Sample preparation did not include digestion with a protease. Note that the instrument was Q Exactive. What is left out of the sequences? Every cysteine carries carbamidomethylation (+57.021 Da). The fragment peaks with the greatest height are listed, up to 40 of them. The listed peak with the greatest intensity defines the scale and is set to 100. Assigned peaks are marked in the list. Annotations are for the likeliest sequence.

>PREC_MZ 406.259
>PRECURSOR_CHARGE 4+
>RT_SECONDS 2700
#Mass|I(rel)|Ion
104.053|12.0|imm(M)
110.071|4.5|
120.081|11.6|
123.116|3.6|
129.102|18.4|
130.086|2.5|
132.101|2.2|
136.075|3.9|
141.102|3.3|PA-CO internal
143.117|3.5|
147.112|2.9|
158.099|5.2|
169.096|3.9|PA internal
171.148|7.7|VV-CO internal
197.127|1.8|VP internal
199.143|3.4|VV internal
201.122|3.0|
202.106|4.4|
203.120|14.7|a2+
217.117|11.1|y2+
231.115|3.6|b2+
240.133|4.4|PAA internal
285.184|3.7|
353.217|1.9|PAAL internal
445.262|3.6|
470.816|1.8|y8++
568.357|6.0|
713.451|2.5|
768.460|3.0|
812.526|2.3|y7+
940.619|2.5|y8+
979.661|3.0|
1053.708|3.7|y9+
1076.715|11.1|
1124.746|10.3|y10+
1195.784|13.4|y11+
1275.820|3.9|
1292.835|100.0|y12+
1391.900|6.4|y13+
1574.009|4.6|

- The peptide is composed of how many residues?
  It contains 15 residues.

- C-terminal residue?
  Residue: threonine (T).

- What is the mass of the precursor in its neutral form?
  1621.007 Da [(m/z − 1.00728) × 4].

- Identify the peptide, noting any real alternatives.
  MVVPAALKVVRLKPT
Confidence in the match: 99%

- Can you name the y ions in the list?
  y2, y7, y8, y9, y10, y11, y12 and y13.

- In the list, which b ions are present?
  b2.

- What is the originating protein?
  Large ribosomal subunit protein uL13 (Rpl13a, P19253), residues 118 to 132 (other genes whose proteins hold it: 1).